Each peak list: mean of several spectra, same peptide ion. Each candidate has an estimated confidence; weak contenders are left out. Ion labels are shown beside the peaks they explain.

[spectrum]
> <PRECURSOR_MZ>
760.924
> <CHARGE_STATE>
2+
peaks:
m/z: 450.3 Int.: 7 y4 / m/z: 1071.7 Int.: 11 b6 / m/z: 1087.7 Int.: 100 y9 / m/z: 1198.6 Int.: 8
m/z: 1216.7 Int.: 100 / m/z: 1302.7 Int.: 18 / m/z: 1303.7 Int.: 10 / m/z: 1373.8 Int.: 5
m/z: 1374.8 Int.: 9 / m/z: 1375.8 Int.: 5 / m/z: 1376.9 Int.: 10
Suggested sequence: (itraq8)-EYLTFLAGFR (60%)

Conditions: Species sampled: Arabidopsis thaliana. Fragmentation type: CID. Fragment masses are of low resolution, good to about 0.5 m/z.